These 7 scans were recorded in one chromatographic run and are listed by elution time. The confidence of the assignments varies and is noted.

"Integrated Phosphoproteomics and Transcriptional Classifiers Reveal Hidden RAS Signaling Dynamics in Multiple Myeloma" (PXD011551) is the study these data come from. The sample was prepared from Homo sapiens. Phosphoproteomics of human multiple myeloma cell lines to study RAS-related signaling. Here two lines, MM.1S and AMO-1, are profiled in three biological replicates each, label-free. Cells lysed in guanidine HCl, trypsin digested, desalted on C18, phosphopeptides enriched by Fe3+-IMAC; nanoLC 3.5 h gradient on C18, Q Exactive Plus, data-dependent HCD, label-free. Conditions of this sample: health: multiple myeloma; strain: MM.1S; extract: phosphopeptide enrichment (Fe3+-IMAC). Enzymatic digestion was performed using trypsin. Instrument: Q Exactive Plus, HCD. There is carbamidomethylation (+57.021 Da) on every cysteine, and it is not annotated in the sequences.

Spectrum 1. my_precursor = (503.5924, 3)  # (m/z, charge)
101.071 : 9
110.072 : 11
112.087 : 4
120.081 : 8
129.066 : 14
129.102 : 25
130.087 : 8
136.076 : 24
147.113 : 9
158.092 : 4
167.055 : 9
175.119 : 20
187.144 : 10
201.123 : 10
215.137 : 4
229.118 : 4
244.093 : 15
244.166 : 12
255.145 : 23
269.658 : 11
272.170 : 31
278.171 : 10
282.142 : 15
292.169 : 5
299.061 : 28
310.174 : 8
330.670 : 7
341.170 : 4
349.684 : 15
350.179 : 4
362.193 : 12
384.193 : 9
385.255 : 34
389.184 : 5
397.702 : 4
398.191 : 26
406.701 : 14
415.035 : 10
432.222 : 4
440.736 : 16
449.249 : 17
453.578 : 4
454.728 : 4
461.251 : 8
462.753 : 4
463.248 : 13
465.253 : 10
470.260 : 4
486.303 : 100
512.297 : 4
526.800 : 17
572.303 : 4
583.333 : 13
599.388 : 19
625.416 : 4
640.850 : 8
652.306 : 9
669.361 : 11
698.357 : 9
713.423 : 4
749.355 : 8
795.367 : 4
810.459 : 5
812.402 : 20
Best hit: KRSAS[Phospho]ADNLTLPR (prob. 0.60) / KRS[Phospho]ASADNLTLPR (prob. 0.40)
Positional isomers that this scan does not fully resolve.
Species: Homo sapiens; Neutral mass: 1507.755 Da
Peak labels, assuming the first: {"imm. R-NH3": 112.087, "y1-NH3": 158.092, "y1": 175.119, "internal-LT-CO": 187.144, "internal-LT": 215.137, "y2-NH3": 255.145, "y2": 272.170, "b6-H3PO4++": 292.169, "b7-H3PO4++": 349.684, "y3": 385.255, "b8-H3PO4++": 406.701, "b9-H3PO4++": 463.248, "y4": 486.303, "b5-H3PO4": 512.297, "b6-H3PO4": 583.333, "y5": 599.388, "b7-H3PO4": 698.357, "y6": 713.423, "b8-H3PO4": 812.402}

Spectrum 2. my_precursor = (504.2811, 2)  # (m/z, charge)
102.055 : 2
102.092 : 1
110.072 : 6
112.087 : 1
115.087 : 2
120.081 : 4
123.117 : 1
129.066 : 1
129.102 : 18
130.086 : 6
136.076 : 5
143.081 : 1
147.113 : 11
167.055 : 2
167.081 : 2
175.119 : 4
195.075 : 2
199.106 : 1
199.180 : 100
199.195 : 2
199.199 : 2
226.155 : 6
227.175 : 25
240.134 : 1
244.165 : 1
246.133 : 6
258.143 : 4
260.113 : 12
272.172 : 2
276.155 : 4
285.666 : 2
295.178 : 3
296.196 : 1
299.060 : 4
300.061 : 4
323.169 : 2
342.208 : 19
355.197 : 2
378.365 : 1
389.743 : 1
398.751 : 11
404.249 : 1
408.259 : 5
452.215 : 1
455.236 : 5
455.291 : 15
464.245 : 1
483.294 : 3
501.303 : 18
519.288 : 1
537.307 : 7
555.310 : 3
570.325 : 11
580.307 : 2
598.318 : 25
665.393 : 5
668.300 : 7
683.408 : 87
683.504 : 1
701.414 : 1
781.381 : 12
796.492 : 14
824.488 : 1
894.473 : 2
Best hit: LILS[Phospho]PKEK (prob. 0.99)
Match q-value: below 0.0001; Species: Homo sapiens; Neutral mass: 1006.548 Da
Peak labels: {"imm. E": 102.055, "y1-H2O": 129.102, "y1-NH3": 130.086, "y1": 147.113, "a2": 199.180, "internal-PK": 226.155, "b2": 227.175, "y2-H2O": 258.143, "y2": 276.155, "y5-H3PO4++": 285.666, "y6-H3PO4++": 342.208, "internal-PKE": 355.197, "y7-H3PO4++": 398.751, "y3": 404.249, "precursor-H3PO4++": 455.291, "y4-H2O": 483.294, "y4": 501.303, "y5-H3PO4": 570.325, "y5": 668.300, "y6-H3PO4": 683.408, "y6": 781.381, "y7-H3PO4": 796.492, "y7": 894.473}

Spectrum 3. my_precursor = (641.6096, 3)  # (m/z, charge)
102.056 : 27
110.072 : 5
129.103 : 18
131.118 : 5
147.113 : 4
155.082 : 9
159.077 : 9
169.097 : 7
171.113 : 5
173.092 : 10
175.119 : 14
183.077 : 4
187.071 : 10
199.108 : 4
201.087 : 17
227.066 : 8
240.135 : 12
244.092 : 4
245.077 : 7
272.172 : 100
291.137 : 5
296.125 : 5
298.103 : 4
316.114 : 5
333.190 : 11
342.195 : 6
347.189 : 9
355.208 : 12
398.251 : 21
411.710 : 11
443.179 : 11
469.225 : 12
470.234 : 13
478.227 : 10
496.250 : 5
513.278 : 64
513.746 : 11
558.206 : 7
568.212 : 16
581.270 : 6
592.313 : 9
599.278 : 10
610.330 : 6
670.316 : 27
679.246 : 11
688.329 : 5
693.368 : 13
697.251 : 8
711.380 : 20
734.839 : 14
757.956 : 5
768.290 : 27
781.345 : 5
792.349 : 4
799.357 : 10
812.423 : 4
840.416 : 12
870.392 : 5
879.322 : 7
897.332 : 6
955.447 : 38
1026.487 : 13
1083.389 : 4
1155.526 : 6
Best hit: RIQDPTEDAEAEDT[Phospho]PR (prob. 0.99)
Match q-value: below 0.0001; Species: Homo sapiens; Neutral mass: 1921.807 Da
Peak labels: {"imm. E": 102.056, "internal-DA-CO": 159.077, "internal-PT-CO": 171.113, "internal-AE-CO": 173.092, "y1": 175.119, "internal-AE-H2O": 183.077, "internal-DA": 187.071, "internal-PT": 199.108, "internal-AE": 201.087, "internal-ED-H2O": 227.066, "internal-QD": 244.092, "internal-ED": 245.077, "y2": 272.172, "internal-EDA-H2O": 298.103, "internal-EDA": 316.114, "b6-H2O++": 347.189, "y3-H3PO4": 355.208, "b3": 398.251, "b7-H2O++": 411.710, "internal-DPTE": 443.179, "b8-H2O++": 469.225, "y4-H3PO4": 470.234, "b8++": 478.227, "b4-NH3": 496.250, "b4": 513.278, "b9++": 513.746, "y4": 568.212, "y5-H3PO4": 599.278, "b5": 610.330, "y6-H3PO4": 670.316, "y5-H2O": 679.246, "b6-H2O": 693.368, "y5": 697.251, "b6": 711.380, "y6": 768.290, "y7-H3PO4": 799.357, "a7": 812.423, "b7": 840.416, "y8-H3PO4": 870.392, "y7-H2O": 879.322, "y7": 897.332, "b8": 955.447, "b9": 1026.487, "y9": 1083.389, "b10": 1155.526}

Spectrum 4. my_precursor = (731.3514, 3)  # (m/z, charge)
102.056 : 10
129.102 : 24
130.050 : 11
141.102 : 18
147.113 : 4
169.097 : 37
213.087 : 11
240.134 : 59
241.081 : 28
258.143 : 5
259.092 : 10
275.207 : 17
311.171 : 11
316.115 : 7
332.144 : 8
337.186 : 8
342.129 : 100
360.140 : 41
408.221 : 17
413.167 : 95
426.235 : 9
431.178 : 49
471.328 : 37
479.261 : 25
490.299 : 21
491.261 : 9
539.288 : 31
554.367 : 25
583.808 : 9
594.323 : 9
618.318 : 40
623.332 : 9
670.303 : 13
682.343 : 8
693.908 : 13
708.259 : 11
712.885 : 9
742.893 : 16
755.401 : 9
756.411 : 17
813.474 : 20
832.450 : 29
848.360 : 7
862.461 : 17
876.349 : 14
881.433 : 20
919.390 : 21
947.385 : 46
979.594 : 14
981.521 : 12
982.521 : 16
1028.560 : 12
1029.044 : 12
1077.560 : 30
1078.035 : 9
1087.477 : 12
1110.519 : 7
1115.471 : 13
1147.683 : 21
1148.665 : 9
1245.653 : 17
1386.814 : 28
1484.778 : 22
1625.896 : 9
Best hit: S[Phospho]ETAPAAPAAPAPAEKT[Phospho]PVKK (prob. 0.80) / SET[Phospho]APAAPAAPAPAEKT[Phospho]PVKK (prob. 0.10)
Positional isomers that this scan does not fully resolve.
Species: Homo sapiens; Neutral mass: 2191.032 Da
Peak labels, assuming the first: {"imm. E": 102.056, "y1-H2O": 129.102, "y1": 147.113, "internal-APA": 240.134, "y2": 275.207, "internal-APAA": 311.171, "internal-PAAP": 337.186, "internal-PAAPA": 408.221, "internal-PAEK": 426.235, "y4": 471.328, "internal-PAAPAA": 479.261, "y9-H3PO4++": 490.299, "y9++": 539.288, "y5-H3PO4": 554.367, "internal-PAPAEK": 594.323, "y11++": 623.332, "y14-H3PO4++": 693.908, "b7": 708.259, "y14++": 742.893, "y17-H3PO4++": 813.474, "y17++": 862.461, "b9": 876.349, "a10": 919.390, "b10": 947.385, "y9-H3PO4": 979.594, "y9": 1077.560, "a12": 1087.477, "b12": 1115.471, "y11-H3PO4": 1147.683, "y11": 1245.653, "y14-H3PO4": 1386.814, "y14": 1484.778}

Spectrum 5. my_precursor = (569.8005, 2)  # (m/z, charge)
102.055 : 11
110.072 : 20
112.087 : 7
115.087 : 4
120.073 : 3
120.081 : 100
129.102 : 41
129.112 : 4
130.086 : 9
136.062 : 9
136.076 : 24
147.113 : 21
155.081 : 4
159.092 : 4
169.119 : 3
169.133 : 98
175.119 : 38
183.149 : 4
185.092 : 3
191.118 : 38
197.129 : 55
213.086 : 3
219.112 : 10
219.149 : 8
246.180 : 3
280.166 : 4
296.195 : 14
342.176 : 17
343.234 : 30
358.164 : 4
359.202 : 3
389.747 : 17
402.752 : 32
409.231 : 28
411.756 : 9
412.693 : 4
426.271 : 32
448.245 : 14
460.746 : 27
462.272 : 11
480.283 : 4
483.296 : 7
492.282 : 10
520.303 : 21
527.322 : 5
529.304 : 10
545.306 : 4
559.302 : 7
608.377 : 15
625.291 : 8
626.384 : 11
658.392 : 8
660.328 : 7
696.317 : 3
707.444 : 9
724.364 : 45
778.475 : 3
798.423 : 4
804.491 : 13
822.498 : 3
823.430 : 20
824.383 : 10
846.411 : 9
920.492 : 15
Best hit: FAPVVTT[Phospho]PVK (prob. 0.95)
Species: Homo sapiens; Neutral mass: 1137.586 Da
Peak labels: {"imm. F": 120.081, "y1-H2O": 129.102, "y1-NH3": 130.086, "y1": 147.113, "a2": 191.118, "b2": 219.112, "y2": 246.180, "internal-PVV": 296.195, "y3": 343.234, "y8-H3PO4++": 411.756, "y4-H3PO4": 426.271, "y8++": 460.746, "y5-H3PO4": 527.322, "y5": 625.291, "y6-H3PO4": 626.384, "y6": 724.364, "y7": 823.430, "y8": 920.492}

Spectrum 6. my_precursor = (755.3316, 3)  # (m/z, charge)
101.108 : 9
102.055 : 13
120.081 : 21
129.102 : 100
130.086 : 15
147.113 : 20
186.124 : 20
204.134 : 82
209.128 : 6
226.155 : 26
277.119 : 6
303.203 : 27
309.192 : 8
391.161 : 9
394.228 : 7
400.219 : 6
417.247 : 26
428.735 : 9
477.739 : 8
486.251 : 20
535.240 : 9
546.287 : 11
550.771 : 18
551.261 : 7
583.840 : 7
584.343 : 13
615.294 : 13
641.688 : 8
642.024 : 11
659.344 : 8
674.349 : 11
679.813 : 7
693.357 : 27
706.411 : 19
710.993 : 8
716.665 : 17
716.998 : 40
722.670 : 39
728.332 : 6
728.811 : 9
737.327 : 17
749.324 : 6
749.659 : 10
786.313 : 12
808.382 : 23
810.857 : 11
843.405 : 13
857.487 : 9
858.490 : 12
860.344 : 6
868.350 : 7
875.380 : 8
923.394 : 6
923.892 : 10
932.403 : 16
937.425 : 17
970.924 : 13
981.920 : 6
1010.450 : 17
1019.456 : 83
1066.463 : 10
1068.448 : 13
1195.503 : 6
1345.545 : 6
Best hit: KPYRIES[Phospho]DEEEDFENVGK (prob. 0.99)
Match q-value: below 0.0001; Species: Homo sapiens; Neutral mass: 2262.973 Da
Peak labels: {"a1": 101.108, "imm. E": 102.055, "imm. F": 120.081, "y1-H2O": 129.102, "y1-NH3": 130.086, "y1": 147.113, "y2-H2O": 186.124, "y2": 204.134, "y4++": 209.128, "b2": 226.155, "internal-FE": 277.119, "y3": 303.203, "internal-FEN": 391.161, "b6++": 394.228, "y4-NH3": 400.219, "y4": 417.247, "b7-H3PO4++": 428.735, "b8-H3PO4++": 486.251, "b8++": 535.240, "y5": 546.287, "b9-H3PO4++": 550.771, "b10-H3PO4++": 615.294, "b11-H3PO4++": 679.813, "y6": 693.357, "precursor-H3PO4+++": 722.670, "b11++": 728.811, "b12-H3PO4++": 737.327, "precursor-H2O+++": 749.324, "precursor-NH3+++": 749.659, "b12++": 786.313, "y7": 808.382, "b13-H3PO4++": 810.857, "y14++": 860.344, "b14-H3PO4++": 875.380, "b15-H3PO4++": 932.403, "y8": 937.425, "y16-H3PO4++": 970.924, "b17-H3PO4++": 1010.450, "y17-H3PO4++": 1019.456, "y9": 1066.463, "y17++": 1068.448, "y10": 1195.503}

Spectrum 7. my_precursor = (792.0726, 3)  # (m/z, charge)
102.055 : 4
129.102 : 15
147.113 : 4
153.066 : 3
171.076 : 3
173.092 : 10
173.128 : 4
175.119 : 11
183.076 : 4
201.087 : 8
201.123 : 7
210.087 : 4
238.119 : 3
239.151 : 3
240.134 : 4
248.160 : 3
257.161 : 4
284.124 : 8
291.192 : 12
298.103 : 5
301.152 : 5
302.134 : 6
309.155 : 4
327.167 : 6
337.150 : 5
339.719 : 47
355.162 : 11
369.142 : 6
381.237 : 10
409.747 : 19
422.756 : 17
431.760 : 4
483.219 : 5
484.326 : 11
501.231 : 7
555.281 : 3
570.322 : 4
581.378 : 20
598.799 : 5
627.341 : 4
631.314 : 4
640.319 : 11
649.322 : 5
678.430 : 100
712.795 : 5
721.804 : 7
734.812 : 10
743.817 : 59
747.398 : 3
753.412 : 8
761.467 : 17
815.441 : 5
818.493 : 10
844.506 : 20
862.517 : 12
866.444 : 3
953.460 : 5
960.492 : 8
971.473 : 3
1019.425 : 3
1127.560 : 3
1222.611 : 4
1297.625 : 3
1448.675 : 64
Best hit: EATAQKPTGSVGSTVTT[Phospho]PPPLVR (prob. 0.98)
Species: Homo sapiens; Neutral mass: 2373.196 Da
Peak labels: {"a1": 102.055, "a2": 173.092, "internal-TV-CO": 173.128, "y1": 175.119, "b2-H2O": 183.076, "b2": 201.087, "internal-TV": 201.123, "y2-NH3": 257.161, "b3-H2O": 284.124, "y5++": 291.192, "internal-TAQ": 301.152, "b3": 302.134, "y6++": 339.719, "b4-H2O": 355.162, "y7-H3PO4++": 381.237, "y8-H3PO4++": 431.760, "b5-H2O": 483.219, "y4": 484.326, "b5": 501.231, "b12-H2O++": 555.281, "y5": 581.378, "b13-H2O++": 598.799, "b14-H2O++": 649.322, "y6": 678.430, "y7-H3PO4": 761.467, "y8-H3PO4": 862.517, "b9-H2O": 866.444, "y8": 960.492, "b10": 971.473, "b12": 1127.560}